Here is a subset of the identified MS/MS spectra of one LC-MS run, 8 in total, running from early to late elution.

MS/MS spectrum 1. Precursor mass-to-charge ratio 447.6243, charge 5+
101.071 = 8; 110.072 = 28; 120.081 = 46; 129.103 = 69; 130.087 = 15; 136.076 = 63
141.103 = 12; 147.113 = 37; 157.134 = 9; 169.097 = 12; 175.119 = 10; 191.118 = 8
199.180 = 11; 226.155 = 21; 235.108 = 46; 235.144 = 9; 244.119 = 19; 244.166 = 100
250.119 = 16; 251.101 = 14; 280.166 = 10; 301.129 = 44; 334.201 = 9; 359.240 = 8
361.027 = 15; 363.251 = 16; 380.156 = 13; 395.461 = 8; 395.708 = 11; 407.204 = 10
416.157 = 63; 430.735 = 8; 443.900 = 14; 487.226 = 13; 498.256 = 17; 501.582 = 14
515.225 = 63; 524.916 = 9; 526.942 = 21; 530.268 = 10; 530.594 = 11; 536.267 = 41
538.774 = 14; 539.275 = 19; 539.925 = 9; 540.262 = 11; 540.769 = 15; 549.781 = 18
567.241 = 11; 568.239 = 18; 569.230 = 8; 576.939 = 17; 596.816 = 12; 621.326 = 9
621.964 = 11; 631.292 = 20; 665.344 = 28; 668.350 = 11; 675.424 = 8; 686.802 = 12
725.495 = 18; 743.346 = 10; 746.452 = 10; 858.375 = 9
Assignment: YHDVLNYHSDQIKDYVPK, 99%
Peak labels: 101.071 (imm. Q); 110.072 (imm. H); 129.103 (y1-H2O); 130.087 (y1-NH3); 136.076 (imm. Y); 147.113 (y1); 226.155 (y2-H2O); 244.166 (y2); 301.129 (b2); 416.157 (b3); 443.900 (y11(3+)); 498.256 (y12(3+)); 515.225 (b4); 536.267 (y13(3+)); 576.939 (b14(3+)); 596.816 (y10(2+)); 621.326 (y5); 631.292 (b15(3+)); 665.344 (y11(2+)); 686.802 (b11(2+)); 743.346 (b12(2+))

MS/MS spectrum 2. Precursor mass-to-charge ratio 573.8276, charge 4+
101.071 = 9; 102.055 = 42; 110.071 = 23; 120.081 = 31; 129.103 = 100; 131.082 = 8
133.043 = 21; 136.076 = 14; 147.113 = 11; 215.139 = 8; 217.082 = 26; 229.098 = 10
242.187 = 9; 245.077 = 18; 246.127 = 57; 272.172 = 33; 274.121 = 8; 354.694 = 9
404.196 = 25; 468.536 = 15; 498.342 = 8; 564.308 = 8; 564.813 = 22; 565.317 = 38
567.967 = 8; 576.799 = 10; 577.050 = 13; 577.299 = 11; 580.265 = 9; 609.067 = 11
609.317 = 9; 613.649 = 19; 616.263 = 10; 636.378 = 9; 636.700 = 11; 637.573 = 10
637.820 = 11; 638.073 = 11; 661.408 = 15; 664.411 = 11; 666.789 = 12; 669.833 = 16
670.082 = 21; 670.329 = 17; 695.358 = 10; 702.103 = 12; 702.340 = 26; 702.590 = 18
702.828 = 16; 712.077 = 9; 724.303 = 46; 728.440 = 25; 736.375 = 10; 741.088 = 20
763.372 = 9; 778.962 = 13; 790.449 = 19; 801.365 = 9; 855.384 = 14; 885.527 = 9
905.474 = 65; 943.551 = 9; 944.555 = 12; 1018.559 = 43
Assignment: ASNLHGGVTGALLRPEKPFLSK, 90%
Peak labels: 102.055 (imm. E); 110.071 (imm. H); 120.081 (imm. F); 129.103 (y1-H2O); 131.082 (a2); 147.113 (y1); 664.411 (y11(2+)); 712.077 (y20(3+)); 728.440 (y13(2+)); 736.375 (b8); 741.088 (y21(3+)); 778.962 (y14(2+)); 885.527 (y17(2+))

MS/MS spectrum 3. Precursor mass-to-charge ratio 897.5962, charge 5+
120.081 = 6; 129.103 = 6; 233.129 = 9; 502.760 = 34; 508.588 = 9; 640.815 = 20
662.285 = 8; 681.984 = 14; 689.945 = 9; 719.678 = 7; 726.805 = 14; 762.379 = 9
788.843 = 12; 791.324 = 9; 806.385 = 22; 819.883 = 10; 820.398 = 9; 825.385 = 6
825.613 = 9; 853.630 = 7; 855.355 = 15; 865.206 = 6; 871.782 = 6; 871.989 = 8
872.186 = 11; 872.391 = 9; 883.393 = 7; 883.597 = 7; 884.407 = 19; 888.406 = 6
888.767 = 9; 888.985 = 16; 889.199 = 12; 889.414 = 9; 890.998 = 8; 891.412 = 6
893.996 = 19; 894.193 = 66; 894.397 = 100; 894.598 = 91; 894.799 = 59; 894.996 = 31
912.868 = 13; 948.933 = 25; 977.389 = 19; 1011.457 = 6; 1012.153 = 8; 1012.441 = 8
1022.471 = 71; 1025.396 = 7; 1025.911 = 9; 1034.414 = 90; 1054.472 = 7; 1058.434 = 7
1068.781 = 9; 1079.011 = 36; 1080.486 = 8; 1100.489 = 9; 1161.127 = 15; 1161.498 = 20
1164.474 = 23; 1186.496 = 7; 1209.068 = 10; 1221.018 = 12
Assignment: EREEEQQEQHEEQDENPYIFEEDKDFETRVETEGGR, 90%
Peak labels: 120.081 (imm. F); 502.760 (y9(2+)); 508.588 (y13(3+)); 640.815 (y11(2+)); 662.285 (b10(2+)); 681.984 (y17(3+)); 689.945 (b16(3+)); 719.678 (y18(3+)); 726.805 (b11(2+)); 762.379 (y13(2+)); 791.324 (b12(2+)); 806.385 (y20(3+)); 819.883 (y14(2+)); 855.355 (b13(2+)); 871.782 (y35(5+)); 871.989 (y35(5+) iso1); 872.186 (y35(5+) iso2); 872.391 (y35(5+) iso3); 884.407 (y15(2+)); 893.996 (parent-H2O(5+)); 894.193 (parent-NH3(5+)); 894.397 (parent-NH3(5+) iso1); 894.598 (parent-NH3(5+) iso2); 894.799 (parent-NH3(5+) iso3); 912.868 (b14(2+)); 948.933 (y16(2+)); 977.389 (b15(2+)); 1011.457 (y25(3+)); 1022.471 (y17(2+)); 1025.396 (b16-H2O(2+)); 1025.911 (b16-NH3(2+)); 1034.414 (b16(2+)); 1054.472 (y26(3+)); 1058.434 (b8); 1068.781 (b25(3+)); 1079.011 (y18(2+)); 1164.474 (b18(2+)); 1186.496 (b9); 1209.068 (y20(2+)); 1221.018 (b19(2+))

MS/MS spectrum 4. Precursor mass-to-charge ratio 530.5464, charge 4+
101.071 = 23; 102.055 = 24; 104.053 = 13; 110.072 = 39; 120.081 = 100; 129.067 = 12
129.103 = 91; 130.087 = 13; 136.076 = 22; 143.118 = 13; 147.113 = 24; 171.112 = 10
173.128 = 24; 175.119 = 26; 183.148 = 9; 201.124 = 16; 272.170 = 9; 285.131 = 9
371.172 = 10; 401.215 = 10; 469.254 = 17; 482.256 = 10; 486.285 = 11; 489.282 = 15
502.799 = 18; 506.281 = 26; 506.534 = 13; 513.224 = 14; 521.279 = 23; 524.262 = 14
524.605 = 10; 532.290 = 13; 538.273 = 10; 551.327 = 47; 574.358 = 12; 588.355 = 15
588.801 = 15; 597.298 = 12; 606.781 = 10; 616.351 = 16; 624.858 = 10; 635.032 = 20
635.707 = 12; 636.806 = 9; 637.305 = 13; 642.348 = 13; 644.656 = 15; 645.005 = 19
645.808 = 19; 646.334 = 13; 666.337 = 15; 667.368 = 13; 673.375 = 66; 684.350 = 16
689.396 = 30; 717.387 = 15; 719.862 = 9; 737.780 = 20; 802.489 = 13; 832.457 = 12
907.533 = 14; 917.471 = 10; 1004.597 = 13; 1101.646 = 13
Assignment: TDGEQVLKFPPPHVIQVSK, 90%
Peak labels: 101.071 (imm. Q); 102.055 (imm. E); 110.072 (imm. H); 120.081 (imm. F); 129.103 (y1-H2O); 130.087 (y1-NH3); 147.113 (y1); 502.799 (y9(2+)); 551.327 (y10(2+)); 574.358 (y5); 616.351 (y11-NH3(2+)); 624.858 (y11(2+)); 635.032 (y17(3+)); 646.334 (b12-H2O(2+)); 673.375 (y18(3+)); 907.533 (y8); 1004.597 (y9); 1101.646 (y10)

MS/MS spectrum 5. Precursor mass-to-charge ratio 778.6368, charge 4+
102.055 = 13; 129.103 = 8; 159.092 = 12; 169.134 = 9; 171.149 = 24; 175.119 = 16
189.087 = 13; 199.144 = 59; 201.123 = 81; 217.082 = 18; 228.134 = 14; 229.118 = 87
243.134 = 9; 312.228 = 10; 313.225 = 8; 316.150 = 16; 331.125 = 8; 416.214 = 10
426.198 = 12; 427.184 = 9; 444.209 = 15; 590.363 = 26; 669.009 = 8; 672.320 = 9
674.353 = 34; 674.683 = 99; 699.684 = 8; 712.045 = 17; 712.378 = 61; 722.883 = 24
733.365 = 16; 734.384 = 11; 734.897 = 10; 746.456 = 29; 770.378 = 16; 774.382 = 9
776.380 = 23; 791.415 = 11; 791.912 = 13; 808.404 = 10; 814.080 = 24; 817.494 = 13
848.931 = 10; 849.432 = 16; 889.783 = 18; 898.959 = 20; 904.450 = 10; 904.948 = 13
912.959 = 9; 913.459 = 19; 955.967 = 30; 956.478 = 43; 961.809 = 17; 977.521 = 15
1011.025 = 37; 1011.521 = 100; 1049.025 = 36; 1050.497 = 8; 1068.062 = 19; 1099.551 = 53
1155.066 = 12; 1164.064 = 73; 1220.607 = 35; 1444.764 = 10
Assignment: VESEGGLIETWNSQHPELQC(cam)AGVTVSKR, 99%
Peak labels: 102.055 (imm. E); 159.092 (imm. W); 175.119 (y1); 189.087 (int. ES-CO); 201.123 (a2); 217.082 (int. ES); 228.134 (int. GGL); 229.118 (b2); 243.134 (int. IE); 316.150 (b3); 331.125 (int. SEGG); 427.184 (b4-H2O); 590.363 (y5); 672.320 (b7); 674.353 (y12(2+)); 699.684 (y18(3+)); 722.883 (y13(2+)); 733.365 (y19(3+)); 746.456 (y7); 774.382 (parent-NH3(4+)); 776.380 (y20(3+)); 791.415 (y14(2+)); 791.912 (y14(2+) iso1); 814.080 (y21(3+)); 817.494 (y8); 889.783 (y24(3+)); 898.959 (y16(2+)); 961.809 (y26(3+)); 977.521 (y9); 1049.025 (y18(2+)); 1099.551 (y19(2+)); 1155.066 (y20-H2O(2+)); 1164.064 (y20(2+)); 1220.607 (y21(2+)); 1444.764 (y13)

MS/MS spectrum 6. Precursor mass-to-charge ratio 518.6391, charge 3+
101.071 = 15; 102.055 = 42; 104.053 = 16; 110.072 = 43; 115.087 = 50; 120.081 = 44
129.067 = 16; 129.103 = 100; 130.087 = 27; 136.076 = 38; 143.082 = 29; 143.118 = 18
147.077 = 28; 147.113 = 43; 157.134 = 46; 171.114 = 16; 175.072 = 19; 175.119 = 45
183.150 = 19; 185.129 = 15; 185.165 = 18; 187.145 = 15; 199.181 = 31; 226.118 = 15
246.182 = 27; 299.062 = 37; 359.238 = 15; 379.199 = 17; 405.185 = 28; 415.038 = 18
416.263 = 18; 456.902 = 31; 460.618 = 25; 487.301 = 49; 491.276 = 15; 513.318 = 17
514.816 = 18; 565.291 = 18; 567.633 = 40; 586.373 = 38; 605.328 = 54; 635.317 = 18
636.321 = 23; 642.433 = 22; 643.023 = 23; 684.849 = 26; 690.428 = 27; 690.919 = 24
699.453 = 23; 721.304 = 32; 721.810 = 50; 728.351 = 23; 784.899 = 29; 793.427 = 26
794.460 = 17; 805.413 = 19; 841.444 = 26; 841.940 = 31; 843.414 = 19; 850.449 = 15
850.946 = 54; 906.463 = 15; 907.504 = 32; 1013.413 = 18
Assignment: SSPNDKLLLVQALR, 90%
Peak labels: 101.071 (imm. Q); 147.077 (a2); 175.072 (b2); 175.119 (y1); 359.238 (y3); 460.618 (y12(3+)); 487.301 (y4); 586.373 (y5); 690.428 (y12(2+)); 699.453 (y6)

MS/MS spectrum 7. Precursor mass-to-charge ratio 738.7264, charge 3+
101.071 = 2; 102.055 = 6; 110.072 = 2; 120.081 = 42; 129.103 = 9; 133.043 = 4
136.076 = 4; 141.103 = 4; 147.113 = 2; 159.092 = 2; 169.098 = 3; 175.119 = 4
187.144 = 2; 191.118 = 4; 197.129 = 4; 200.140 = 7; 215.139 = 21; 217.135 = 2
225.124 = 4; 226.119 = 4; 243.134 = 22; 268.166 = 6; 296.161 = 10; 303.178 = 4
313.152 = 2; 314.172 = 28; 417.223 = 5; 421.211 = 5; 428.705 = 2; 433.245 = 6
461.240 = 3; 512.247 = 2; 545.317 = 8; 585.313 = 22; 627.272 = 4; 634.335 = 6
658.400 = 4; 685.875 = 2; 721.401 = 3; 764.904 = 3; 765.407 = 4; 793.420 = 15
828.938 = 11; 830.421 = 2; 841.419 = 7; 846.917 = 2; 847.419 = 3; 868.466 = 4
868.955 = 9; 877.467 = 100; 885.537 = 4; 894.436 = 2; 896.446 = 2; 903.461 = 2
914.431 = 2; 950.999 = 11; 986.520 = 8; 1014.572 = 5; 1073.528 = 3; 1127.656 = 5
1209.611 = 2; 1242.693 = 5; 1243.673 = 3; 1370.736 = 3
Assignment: ELAFPAGSAQDIENLIKNQR, 99%
Peak labels: 101.071 (imm. Q); 102.055 (a1); 120.081 (imm. F); 141.103 (int. PA-CO); 169.098 (int. PA); 175.119 (y1); 215.139 (a2); 225.124 (b2-H2O); 226.119 (int. PAG); 243.134 (b2); 296.161 (b3-H2O); 303.178 (y2); 313.152 (int. PAGS); 314.172 (b3); 417.223 (y3); 433.245 (a4); 461.240 (b4); 512.247 (int. PAGSAQ); 545.317 (y4); 634.335 (y17(3+)); 658.400 (y5); 685.875 (y11(2+)); 764.904 (y13(2+)); 765.407 (y13(2+) iso1); 793.420 (y14(2+)); 828.938 (y15(2+)); 868.466 (y16-H2O(2+)); 868.955 (y16-NH3(2+)); 877.467 (y16(2+)); 885.537 (y7); 950.999 (y17(2+)); 986.520 (y18(2+)); 1014.572 (y8); 1127.656 (y9); 1242.693 (y10); 1370.736 (y11)

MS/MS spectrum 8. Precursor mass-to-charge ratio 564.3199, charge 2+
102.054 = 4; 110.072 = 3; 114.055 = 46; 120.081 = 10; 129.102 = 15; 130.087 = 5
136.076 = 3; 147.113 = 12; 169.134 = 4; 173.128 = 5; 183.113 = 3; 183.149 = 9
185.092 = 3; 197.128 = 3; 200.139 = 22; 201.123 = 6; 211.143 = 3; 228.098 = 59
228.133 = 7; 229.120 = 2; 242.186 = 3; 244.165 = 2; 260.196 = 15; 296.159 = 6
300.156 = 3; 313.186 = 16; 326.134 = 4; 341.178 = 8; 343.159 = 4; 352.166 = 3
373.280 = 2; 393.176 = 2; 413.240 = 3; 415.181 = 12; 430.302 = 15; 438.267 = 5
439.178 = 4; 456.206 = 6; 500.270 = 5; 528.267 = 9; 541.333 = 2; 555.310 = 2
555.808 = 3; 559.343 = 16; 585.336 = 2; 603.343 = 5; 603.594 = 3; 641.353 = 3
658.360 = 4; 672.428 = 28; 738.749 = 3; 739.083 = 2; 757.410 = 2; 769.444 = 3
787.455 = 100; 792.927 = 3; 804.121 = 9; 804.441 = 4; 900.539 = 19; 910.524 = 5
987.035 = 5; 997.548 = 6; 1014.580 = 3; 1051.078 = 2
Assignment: (ac)-ANIDIEGILK, 99%
Peak labels: 102.054 (imm. E); 114.055 (b1); 129.102 (y1-H2O); 130.087 (y1-NH3); 147.113 (y1); 200.139 (int. NI-CO); 201.123 (int. ID-CO); 228.098 (b2); 228.133 (int. NI); 229.120 (int. ID); 242.186 (y2-H2O); 260.196 (y2); 300.156 (int. IEG); 313.186 (a3); 341.178 (b3); 343.159 (int. NID); 373.280 (y3); 413.240 (int. IEGI); 415.181 (int. DIEG); 430.302 (y4); 439.178 (b4-NH3); 456.206 (b4); 541.333 (y5-H2O); 555.310 (parent-H2O(2+)); 555.808 (parent-NH3(2+)); 559.343 (y5); 672.428 (y6); 769.444 (y7-H2O); 787.455 (y7); 900.539 (y8); 997.548 (y9-NH3); 1014.580 (y9)

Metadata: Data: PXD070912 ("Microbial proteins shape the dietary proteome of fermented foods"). The sample: material: tempeh; extract: SDS lysate, S-Trap tryptic peptides. Digestion protease: trypsin. Which instrument and fragmentation? Orbitrap Exploris 480 and HCD.